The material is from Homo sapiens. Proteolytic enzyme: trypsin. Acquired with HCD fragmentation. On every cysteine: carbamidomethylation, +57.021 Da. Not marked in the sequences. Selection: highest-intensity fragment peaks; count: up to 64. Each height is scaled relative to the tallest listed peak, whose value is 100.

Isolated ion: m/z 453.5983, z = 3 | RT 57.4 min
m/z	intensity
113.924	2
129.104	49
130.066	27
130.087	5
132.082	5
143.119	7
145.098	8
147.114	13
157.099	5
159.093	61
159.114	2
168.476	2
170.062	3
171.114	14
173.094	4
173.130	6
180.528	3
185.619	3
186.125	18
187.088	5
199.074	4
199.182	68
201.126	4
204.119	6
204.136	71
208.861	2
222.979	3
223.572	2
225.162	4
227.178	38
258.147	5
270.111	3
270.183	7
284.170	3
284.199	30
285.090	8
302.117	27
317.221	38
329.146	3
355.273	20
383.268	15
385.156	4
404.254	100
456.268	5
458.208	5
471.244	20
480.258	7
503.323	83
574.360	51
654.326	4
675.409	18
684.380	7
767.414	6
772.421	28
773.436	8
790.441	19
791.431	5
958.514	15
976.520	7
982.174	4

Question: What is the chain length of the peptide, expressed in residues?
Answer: It contains 13 residues.

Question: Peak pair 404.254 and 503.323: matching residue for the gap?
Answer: Gap of 99.069 observed, consistent with residue mass 99.068 for valine (V).

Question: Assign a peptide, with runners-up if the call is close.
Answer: ILGVWDTAVSLGK [near certain, 99%]

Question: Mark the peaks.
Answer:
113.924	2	?
129.104	49	y1-H2O
130.066	27	?
130.087	5	y1-NH3
132.082	5	?
143.119	7	int(LG-CO)
145.098	8	int(TA-CO)
147.114	13	y1
157.099	5	int(GV)
159.093	61	imm(W)
159.114	2	y3++
168.476	2	?
170.062	3	?
171.114	14	int(LG)
173.094	4	int(TA)
173.130	6	int(SL-CO)
180.528	3	?
185.619	3	?
186.125	18	y2-H2O
187.088	5	?
199.074	4	?
199.182	68	a2
201.126	4	int(SL)
204.119	6	?
204.136	71	y2
208.861	2	?
222.979	3	?
223.572	2	?
225.162	4	?
227.178	38	b2
258.147	5	int(AVS)
270.111	3	?
270.183	7	int(LGV)
284.170	3	?
284.199	30	b3
285.090	8	?
302.117	27	int(WD)
317.221	38	y3
329.146	3	?
355.273	20	a4
383.268	15	b4
385.156	4	?
404.254	100	y4
456.268	5	int(LGVW)
458.208	5	int(GVWD)
471.244	20	?
480.258	7	?
503.323	83	y5
574.360	51	y6
654.326	4	?
675.409	18	y7
684.380	7	b6
767.414	6	b7-H2O
772.421	28	y8-H2O
773.436	8	?
790.441	19	y8
791.431	5	?
958.514	15	y9-H2O
976.520	7	y9
982.174	4	?

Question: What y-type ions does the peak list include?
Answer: y1, y2, y3, y4, y5, y6, y7, y8 and y9.

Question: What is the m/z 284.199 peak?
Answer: Peak m/z 284.199 -> b3: the first 3 residues (ILG), charge 1+.